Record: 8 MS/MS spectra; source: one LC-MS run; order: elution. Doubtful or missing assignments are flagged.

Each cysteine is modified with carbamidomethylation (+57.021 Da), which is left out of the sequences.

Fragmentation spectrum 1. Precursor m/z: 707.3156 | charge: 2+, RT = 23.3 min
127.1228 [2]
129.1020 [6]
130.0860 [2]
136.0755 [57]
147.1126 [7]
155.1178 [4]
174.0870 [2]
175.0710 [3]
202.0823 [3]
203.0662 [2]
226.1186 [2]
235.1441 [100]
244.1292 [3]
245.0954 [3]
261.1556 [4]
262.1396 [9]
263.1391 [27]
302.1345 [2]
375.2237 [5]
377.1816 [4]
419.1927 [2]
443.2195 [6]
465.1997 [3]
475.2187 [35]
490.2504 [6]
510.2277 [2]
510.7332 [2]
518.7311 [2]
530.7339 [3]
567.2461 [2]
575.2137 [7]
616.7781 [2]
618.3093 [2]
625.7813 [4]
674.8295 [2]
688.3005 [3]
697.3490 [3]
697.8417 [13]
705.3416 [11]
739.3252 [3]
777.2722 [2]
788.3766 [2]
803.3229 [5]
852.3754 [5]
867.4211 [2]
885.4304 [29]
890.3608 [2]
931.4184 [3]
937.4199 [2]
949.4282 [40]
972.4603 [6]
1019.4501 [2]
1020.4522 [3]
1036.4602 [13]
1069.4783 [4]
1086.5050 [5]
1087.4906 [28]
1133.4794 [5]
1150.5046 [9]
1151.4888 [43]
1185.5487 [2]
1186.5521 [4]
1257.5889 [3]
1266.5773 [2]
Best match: YVN(+0.98)SPM(+15.99)SQDIDK
Confidence: confident
Peaks accounted for:
147.1126 y1
262.1396 y2
375.2237 y3
490.2504 y4
618.3093 y5
705.3416 y6
852.3754 y7
949.4282 y8
475.2187 y8 2+
1036.4602 y9
518.7311 y9 2+
1151.4888 y10
625.7813 y11 2+
263.1391 b2
465.1997 b4
129.1020 y1-H2O
130.0860 y1-NH3
244.1292 y2-H2O
788.3766 y7-CH4SO
885.4304 y8-CH4SO
931.4184 y8-H2O
443.2195 y8-CH4SO 2+
972.4603 y9-CH4SO
1087.4906 y10-CH4SO
1133.4794 y10-H2O
567.2461 y10-H2O 2+
1186.5521 y11-CH4SO
616.7781 y11-H2O 2+
235.1441 a2
175.0710 int(N(+0.98)S-CO)
203.0662 int(N(+0.98)S)
245.0954 int(PM(+15.99))
302.1345 int(VN(+0.98)S)
575.2137 int(PM(+15.99)SQD)
688.3005 int(PM(+15.99)SQDI)
136.0755 immonium Y

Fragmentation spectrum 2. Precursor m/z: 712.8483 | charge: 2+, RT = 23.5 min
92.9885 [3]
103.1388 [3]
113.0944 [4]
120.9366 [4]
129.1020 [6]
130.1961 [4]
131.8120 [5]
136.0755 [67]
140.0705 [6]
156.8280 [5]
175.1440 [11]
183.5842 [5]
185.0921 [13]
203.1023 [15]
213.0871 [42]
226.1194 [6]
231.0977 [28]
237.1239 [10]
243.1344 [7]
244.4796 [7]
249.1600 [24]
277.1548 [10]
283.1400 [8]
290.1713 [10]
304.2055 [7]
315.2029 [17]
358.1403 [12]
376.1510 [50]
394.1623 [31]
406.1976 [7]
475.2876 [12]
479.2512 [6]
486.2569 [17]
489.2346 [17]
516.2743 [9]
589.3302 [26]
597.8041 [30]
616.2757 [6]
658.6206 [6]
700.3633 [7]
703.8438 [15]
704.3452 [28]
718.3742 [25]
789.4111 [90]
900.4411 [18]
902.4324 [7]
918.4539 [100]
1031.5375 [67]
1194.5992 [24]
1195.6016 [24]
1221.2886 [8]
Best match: unknown

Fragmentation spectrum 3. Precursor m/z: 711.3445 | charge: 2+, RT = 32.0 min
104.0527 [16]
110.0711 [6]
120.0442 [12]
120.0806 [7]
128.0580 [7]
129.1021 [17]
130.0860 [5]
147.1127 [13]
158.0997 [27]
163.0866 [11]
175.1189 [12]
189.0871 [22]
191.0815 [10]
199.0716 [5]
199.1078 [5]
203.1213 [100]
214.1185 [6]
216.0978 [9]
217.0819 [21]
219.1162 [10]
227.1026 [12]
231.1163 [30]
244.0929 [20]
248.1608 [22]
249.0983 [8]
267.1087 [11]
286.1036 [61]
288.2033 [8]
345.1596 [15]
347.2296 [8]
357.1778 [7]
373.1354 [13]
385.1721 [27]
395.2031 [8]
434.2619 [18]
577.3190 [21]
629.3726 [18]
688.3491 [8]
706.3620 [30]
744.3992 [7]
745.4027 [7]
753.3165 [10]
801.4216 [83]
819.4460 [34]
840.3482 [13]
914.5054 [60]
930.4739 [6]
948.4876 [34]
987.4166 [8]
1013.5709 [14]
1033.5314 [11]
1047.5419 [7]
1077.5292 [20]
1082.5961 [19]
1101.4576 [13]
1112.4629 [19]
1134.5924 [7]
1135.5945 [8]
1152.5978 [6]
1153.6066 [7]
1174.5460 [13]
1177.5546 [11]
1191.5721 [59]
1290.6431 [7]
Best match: MVNEELEE(+14.02)SVTK
Confidence: fairly confident
Peaks accounted for:
147.1127 y1
248.1608 y2
347.2296 y3
434.2619 y4
577.3190 y5
706.3620 y6
819.4460 y7
948.4876 y8
1077.5292 y9
1191.5721 y10
1290.6431 y11
231.1163 b2
345.1596 b3
129.1021 y1-H2O
130.0860 y1-NH3
688.3491 y6-H2O
930.4739 y8-H2O
203.1213 a2
214.1185 int(VN)
216.0978 int(NE-CO)
244.0929 int(NE)
373.1354 int(NEE)
104.0527 immonium M

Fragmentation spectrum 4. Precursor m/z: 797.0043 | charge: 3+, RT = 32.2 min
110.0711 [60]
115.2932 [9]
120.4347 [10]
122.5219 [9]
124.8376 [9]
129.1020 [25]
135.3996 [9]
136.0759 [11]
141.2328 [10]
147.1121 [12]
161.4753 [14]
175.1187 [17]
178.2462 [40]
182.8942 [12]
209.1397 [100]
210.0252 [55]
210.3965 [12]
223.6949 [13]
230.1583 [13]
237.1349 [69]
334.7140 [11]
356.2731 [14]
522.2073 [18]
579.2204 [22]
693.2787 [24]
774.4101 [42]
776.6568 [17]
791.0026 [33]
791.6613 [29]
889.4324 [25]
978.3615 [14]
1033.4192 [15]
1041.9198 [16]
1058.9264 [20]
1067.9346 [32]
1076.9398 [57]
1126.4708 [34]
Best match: HVAGQYAYDNLDDDGEAQTLR + a calcium ion in place of two protons (+37.947 Da) (site open)
Confidence: tentative
Peaks accounted for:
175.1187 y1
774.4101 y7
889.4324 y8
1076.9398 y19 2+
1126.4708 y20 2+
237.1349 b2
579.2204 b10 2+
693.2787 b12 2+
1067.9346 y19-H2O 2+
209.1397 a2
791.0026 parent-H2O 3+
110.0711 immonium H
136.0759 immonium Y

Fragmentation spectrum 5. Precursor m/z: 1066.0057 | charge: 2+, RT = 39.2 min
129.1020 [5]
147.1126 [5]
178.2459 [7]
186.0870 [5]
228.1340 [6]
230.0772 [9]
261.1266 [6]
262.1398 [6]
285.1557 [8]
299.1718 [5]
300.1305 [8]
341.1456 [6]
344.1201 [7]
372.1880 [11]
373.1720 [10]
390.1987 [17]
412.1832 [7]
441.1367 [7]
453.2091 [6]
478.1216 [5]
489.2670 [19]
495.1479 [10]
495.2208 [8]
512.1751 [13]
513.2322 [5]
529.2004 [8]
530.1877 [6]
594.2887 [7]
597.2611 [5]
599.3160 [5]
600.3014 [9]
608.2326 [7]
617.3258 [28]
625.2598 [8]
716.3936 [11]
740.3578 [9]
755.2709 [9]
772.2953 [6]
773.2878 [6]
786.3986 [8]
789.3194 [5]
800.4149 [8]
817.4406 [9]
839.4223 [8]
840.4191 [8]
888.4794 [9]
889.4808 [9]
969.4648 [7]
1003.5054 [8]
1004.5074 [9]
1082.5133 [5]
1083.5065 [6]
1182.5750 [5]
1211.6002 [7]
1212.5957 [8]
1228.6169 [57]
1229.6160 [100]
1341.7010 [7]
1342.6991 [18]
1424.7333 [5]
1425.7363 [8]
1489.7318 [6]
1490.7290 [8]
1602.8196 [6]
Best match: NDNNALM(+15.99)IPQ(+0.98)DATVQVQDK
Confidence: leaning
Next best: NDNNALM(+15.99)IPQDATVQVQDK isolated at M+1 [doubtful]
Peaks accounted for (first sequence):
147.1126 y1
262.1398 y2
390.1987 y3
489.2670 y4
617.3258 y5
716.3936 y6
817.4406 y7
888.4794 y8
1003.5054 y9
1489.7318 y13
230.0772 b2
344.1201 b3
529.2004 b5
789.3194 b7
129.1020 y1-H2O
372.1880 y3-H2O
373.1720 y3-NH3
599.3160 y5-H2O
600.3014 y5-NH3
800.4149 y7-NH3
1211.6002 y11-H2O
441.1367 b4-NH3
512.1751 b5-NH3
625.2598 b6-NH3
772.2953 b7-NH3
186.0870 int(NA)
228.1340 int(VQ)
261.1266 int(LM(+15.99))
299.1718 int(NAL)
300.1305 int(NNA)
889.4808 y8 isotope
1004.5074 y9 isotope
1212.5957 y11-H2O isotope
1490.7290 y13 isotope

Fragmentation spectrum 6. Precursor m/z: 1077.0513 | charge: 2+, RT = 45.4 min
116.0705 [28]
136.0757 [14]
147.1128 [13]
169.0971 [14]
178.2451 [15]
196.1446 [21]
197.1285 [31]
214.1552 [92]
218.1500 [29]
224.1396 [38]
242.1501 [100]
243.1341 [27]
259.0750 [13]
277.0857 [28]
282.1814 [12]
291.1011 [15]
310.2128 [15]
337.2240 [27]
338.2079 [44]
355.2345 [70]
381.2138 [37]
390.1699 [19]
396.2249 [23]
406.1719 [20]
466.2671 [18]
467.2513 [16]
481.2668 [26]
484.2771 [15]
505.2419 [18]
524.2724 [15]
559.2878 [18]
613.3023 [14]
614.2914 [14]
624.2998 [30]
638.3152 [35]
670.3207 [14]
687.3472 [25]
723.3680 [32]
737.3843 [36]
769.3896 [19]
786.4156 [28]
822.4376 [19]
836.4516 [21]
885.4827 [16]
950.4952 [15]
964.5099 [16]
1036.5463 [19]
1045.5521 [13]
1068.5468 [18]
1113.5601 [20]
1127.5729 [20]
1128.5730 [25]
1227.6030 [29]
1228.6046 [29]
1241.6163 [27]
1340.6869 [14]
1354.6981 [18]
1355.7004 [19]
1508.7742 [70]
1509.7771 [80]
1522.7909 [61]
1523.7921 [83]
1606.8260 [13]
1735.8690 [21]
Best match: QLIEM(+15.99)PALNYQVVNE(+14.02)YAK
Confidence: fairly confident
Peaks accounted for:
147.1128 y1
218.1500 y2
381.2138 y3
524.2724 y4
638.3152 y5
737.3843 y6
836.4516 y7
964.5099 y8
1127.5729 y9
1241.6163 y10
1354.6981 y11
1522.7909 y13
242.1501 b2
355.2345 b3
484.2771 b4
224.1396 b2-H2O
337.2240 b3-H2O
338.2079 b3-NH3
466.2671 b4-H2O
467.2513 b4-NH3
613.3023 b5-H2O
614.2914 b5-NH3
214.1552 a2
1068.5468 parent-NH3 2+
169.0971 int(PA)
243.1341 int(IE)
259.0750 int(EM(+15.99)-H2O)
277.0857 int(EM(+15.99))
282.1814 int(PAL)
390.1699 int(IEM(+15.99))
396.2249 int(PALN)
406.1719 int(NYQ)
505.2419 int(NYQV)
559.2878 int(PALNY)
687.3472 int(PALNYQ)
136.0757 immonium Y
1128.5730 y9 isotope
1355.7004 y11 isotope
1523.7921 y13 isotope

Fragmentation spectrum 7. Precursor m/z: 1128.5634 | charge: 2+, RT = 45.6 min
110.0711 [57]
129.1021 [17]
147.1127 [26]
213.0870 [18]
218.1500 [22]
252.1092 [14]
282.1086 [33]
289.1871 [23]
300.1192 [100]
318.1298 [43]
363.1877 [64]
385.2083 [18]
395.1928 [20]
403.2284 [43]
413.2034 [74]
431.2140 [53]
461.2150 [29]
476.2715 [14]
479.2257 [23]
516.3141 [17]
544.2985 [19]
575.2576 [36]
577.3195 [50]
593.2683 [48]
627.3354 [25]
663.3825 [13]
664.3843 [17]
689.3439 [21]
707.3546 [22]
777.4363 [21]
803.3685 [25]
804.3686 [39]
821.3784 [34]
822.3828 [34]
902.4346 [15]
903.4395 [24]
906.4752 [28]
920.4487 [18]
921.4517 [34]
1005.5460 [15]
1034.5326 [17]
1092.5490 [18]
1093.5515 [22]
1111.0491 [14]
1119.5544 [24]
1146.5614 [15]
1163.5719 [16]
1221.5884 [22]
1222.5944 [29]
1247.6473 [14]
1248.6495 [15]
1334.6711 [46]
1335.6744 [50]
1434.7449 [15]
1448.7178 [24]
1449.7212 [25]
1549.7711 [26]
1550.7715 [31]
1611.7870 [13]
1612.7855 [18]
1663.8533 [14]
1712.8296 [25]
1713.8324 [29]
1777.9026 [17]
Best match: (+42.01)-TSSIITYNSGNAVETVTISEK
Confidence: fairly confident
Peaks accounted for:
147.1127 y1
363.1877 y3
476.2715 y4
577.3195 y5
777.4363 y7
906.4752 y8
1005.5460 y9
1247.6473 y12
1334.6711 y13
1448.7178 y14
1611.7870 y15
1712.8296 y16
318.1298 b3
431.2140 b4
544.2985 b5
129.1021 y1-H2O
213.0870 b2-H2O
300.1192 b3-H2O
413.2034 b4-H2O
627.3354 b6-H2O
1119.5544 parent-H2O 2+
1248.6495 y12 isotope
1335.6744 y13 isotope
1449.7212 y14 isotope
1612.7855 y15 isotope
1713.8324 y16 isotope

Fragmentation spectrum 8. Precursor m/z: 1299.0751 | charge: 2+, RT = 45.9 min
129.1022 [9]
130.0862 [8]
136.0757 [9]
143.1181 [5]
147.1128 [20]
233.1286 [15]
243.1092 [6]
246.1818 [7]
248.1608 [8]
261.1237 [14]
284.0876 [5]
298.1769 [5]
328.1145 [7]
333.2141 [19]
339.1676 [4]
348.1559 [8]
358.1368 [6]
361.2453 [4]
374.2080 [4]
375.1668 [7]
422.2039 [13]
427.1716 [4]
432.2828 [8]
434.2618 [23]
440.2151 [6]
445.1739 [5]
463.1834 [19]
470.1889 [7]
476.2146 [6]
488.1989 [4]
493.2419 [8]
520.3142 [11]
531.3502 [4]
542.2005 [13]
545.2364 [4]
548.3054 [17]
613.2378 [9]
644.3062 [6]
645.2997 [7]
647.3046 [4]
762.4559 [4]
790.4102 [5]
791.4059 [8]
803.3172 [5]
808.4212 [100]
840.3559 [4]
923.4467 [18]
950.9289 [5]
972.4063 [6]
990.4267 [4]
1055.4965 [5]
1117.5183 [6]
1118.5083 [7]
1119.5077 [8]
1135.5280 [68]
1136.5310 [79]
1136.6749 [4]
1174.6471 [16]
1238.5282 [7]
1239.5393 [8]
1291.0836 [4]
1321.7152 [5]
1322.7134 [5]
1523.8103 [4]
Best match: EGDVSPLYECGDN(+0.98)DHFMVVALTK
Confidence: tentative
Peaks accounted for:
147.1128 y1
248.1608 y2
361.2453 y3
432.2828 y4
531.3502 y5
488.1989 b5
129.1022 y1-H2O
130.0862 y1-NH3
284.0876 b3-H2O
470.1889 b5-H2O
136.0757 immonium Y

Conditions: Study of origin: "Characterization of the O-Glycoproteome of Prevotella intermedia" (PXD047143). The biological source of the sample is Prevotella intermedia ATCC 25611 = DSM 20706. Recorded for this sample: strain: ATCC 25611. Proteins were digested with trypsin. Acquisition instrument: Orbitrap Fusion Lumos.